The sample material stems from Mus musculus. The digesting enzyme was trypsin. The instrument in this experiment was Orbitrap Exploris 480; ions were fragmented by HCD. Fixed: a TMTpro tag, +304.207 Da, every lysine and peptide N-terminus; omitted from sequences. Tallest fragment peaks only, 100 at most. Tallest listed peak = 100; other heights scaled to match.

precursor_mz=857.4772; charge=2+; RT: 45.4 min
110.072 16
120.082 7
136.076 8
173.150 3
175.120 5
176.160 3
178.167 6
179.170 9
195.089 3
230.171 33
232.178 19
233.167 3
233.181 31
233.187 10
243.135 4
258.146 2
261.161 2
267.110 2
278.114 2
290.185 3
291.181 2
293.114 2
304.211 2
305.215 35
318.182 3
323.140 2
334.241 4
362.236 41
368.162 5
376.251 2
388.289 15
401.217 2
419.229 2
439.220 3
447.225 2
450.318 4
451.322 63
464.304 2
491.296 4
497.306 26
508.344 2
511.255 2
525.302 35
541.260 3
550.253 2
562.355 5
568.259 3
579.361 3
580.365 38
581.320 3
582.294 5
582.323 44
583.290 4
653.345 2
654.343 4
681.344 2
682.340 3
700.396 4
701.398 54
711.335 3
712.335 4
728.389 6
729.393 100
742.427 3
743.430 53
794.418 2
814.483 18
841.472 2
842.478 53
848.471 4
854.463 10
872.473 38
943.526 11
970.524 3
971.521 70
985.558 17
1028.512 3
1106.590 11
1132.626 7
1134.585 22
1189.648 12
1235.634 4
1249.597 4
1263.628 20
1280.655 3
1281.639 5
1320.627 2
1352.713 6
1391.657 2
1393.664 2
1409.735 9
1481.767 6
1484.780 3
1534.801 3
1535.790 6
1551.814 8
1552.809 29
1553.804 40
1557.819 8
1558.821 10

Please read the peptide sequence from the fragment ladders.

At charge 2+, a precursor m/z of 857.4772 gives a neutral mass of 1712.940 Da.

The y ladder begins at 19.018 (water plus a proton) and is read from the C-terminus:
y1 451.322: +432.304 = K(+304.21)
y2 580.365: +129.043 = E
y3 743.430: +163.065 = Y
y4 872.473: +129.043 = E
y5 985.558: +113.085 = L/I
y6 1132.626: +147.068 = F
y7 1189.648: +57.022 = G
y8 1352.713: +163.065 = Y
From the last y ion to the whole peptide (MH+): 361.23 = G with the terminal +304.21

b series, reading in from the N-terminus, initial value a proton (1.007):
b1 362.236: +361.229 = G with the terminal +304.21
b2 525.302: +163.066 = Y
b3 582.323: +57.021 = G
b4 729.393: +147.070 = F
b5 842.478: +113.085 = L/I
b6 971.521: +129.043 = E
b7 1134.585: +163.064 = Y
b8 1263.628: +129.043 = E
From the last b ion up to MH+ less water: 432.31 = K(+304.21)

The matching peptide is GYGFIEYEK; 1712.927 Da is its calculated mass. Note that the steps do not separate L from I.

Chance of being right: 0.99
Fragment assignments: y1 = 451.322 | y2 = 580.365 | y3 = 743.430 | y4 = 872.473 | y5 = 985.558 | y6 = 1132.626 | y7 = 1189.648 | y8 = 1352.713 | b1 = 362.236 | b2 = 525.302 | b3 = 582.323 | b4 = 729.393 | b5 = 842.478 | b6 = 971.521 | b7 = 1134.585 | b8 = 1263.628 | y2-H2O = 562.355 | y4-H2O = 854.463 | a1 = 334.241 | a2 = 497.306 | a4 = 701.398 | a5 = 814.483 | a6 = 943.526 | a7 = 1106.590 | a8 = 1235.634 | precursor-H2O++ = 848.471 | int(FI-CO) = 233.167 | int(IE) = 243.135 | int(FI) = 261.161 | int(EY) = 293.114 | int(GFI) = 318.182 | int(YGF) = 368.162 | int(GFIE) = 447.225 | Imm-F = 120.082 | Imm-Y = 136.076 | tag ion = 305.215